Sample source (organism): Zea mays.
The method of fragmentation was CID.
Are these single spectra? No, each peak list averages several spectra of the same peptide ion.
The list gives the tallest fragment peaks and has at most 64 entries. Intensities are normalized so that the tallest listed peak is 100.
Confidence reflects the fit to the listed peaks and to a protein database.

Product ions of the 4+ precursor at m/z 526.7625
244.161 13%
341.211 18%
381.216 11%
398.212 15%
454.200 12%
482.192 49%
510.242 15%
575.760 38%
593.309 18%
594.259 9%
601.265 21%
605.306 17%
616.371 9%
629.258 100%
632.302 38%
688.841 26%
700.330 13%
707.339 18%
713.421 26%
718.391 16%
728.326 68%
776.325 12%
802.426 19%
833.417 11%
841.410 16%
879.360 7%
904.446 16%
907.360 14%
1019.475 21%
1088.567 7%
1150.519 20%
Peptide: HASGEFVIIMDADLSHHPK, probability 99%
PTMs: none
Chemical formula: C93H142N26O28S
Intensity explained: 75%
Fragment annotation:
* 244.161 = y2+
* 381.216 = y3+
* 605.306 = y5+
* 718.391 = y6+
* 833.417 = y7+
* 904.446 = y8+
* 1019.475 = y9+
* 510.242 = y9++
* 1150.519 = y10+
* 575.760 = y10++
* 632.302 = y11++
* 688.841 = y12++
* 482.192 = b5+
* 629.258 = b6+
* 728.326 = b7+
* 841.410 = b8+
* 454.200 = a5+
* 601.265 = a6+
* 700.330 = a7+